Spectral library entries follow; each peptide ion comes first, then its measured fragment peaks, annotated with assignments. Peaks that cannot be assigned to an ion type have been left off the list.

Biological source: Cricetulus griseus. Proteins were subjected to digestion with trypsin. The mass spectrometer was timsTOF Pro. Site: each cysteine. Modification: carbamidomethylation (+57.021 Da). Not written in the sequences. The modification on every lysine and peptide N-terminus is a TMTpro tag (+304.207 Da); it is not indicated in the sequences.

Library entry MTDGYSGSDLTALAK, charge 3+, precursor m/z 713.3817
mass 136.076, intensity 1000, ion immonium Y
mass 451.319, intensity 206, ion y1
mass 519.290, intensity 51, ion b2-H2O
mass 522.357, intensity 430, ion y2
mass 635.437, intensity 343, ion y3
mass 652.331, intensity 231, ion b3
mass 709.350, intensity 538, ion b4
mass 807.518, intensity 140, ion y5
mass 872.410, intensity 341, ion b5
mass 1200.512, intensity 109, ion b9-H2O
Assignment confidence: 99%

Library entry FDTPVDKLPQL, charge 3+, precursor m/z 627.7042
mass 120.079, intensity 451, ion immonium F
mass 242.151, intensity 87, ion y2-H2O
mass 305.215, intensity 256, ion tag ion
mass 340.186, intensity 75, ion y3-NH3
mass 357.215, intensity 203, ion y3
mass 424.291, intensity 60, ion a1
mass 567.308, intensity 796, ion b2
mass 640.360, intensity 108, ion a3
mass 650.346, intensity 92, ion b3-H2O
mass 668.356, intensity 1000, ion b3
mass 864.481, intensity 70, ion b5
mass 979.507, intensity 160, ion b6
mass 1411.808, intensity 383, ion b7
Assignment confidence: 99%

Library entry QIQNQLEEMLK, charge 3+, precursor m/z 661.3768
mass 102.055, intensity 80, ion immonium E
mass 305.216, intensity 51, ion tag ion
mass 405.277, intensity 82, ion a1
mass 433.272, intensity 870, ion b1
mass 451.318, intensity 613, ion y1
mass 518.365, intensity 109, ion a2
mass 529.328, intensity 88, ion b2-NH3
mass 546.355, intensity 874, ion b2
mass 564.402, intensity 588, ion y2
mass 646.419, intensity 115, ion a3
mass 674.411, intensity 1000, ion b3
mass 695.441, intensity 279, ion y3
mass 760.464, intensity 91, ion a4
mass 771.431, intensity 79, ion b4-NH3
mass 788.458, intensity 523, ion b4
mass 824.486, intensity 389, ion y4
mass 899.487, intensity 205, ion b5-NH3
mass 916.515, intensity 879, ion b5
mass 953.529, intensity 307, ion y5
mass 1029.602, intensity 129, ion b6
mass 1066.607, intensity 94, ion y6
mass 1141.622, intensity 66, ion b7-NH3
Assignment confidence: 99%

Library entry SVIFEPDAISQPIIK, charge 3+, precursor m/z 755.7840
mass 120.082, intensity 362, ion immonium F
mass 284.126, intensity 58, ion internal-PDA
mass 305.214, intensity 37, ion tag ion
mass 451.320, intensity 429, ion y1
mass 463.322, intensity 46, ion a2
mass 491.315, intensity 241, ion b2
mass 564.402, intensity 502, ion y2
mass 576.403, intensity 48, ion a3
mass 604.396, intensity 502, ion b3
mass 677.488, intensity 238, ion y3
mass 751.465, intensity 451, ion b4
mass 774.533, intensity 1000, ion y4
mass 852.510, intensity 81, ion a5
mass 880.509, intensity 901, ion b5
mass 1092.588, intensity 76, ion b7
mass 1163.617, intensity 126, ion b8
Assignment confidence: 99%